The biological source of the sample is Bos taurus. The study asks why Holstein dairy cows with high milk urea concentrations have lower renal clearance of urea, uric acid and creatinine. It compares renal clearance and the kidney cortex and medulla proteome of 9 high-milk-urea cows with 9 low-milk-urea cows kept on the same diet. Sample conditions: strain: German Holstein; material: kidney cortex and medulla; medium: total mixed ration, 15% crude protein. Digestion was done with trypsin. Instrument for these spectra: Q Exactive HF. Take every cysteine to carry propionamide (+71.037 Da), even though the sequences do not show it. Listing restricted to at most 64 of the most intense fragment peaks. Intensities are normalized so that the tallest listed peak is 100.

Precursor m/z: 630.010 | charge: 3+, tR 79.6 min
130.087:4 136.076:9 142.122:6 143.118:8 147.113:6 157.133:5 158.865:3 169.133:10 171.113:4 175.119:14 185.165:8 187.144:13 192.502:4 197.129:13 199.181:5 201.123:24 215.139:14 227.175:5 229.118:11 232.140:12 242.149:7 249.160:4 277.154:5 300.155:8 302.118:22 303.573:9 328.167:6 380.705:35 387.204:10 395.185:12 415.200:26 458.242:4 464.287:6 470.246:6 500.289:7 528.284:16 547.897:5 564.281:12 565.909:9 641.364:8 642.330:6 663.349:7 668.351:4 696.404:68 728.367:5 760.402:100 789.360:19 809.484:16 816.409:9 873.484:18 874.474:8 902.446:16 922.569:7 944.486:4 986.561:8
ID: ITMAAPGM(+15.99)ILLPVLM(+15.99)ER (near certain, 98%)
Mods: oxidation on M8 and oxidation on M15
Matched intensity: 67%
Backbone bonds with an ion: 9 of 16
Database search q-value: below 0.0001
From protein: Sideroflexin-2 (SFXN2, Q5EA43)
Residues: 233-249
Protein's organism: Bos taurus
Peak assignments:
175.119	y1
187.144	a2
197.129	b2-18
199.181	internal IL-28
215.139	b2
227.175	internal IL
302.118	internal PGM(+15.99)
328.167	b3-18
380.705	y6(2+)
415.200	internal PGM(+15.99)I
470.246	b5-18
528.284	internal PGM(+15.99)IL
564.281	y4
641.364	internal PGM(+15.99)ILL
642.330	b7
663.349	y5
696.404	y6-64
760.402	y6
789.360	b8
809.484	y7-64
873.484	y7
902.446	b9
922.569	y8-64
986.561	y8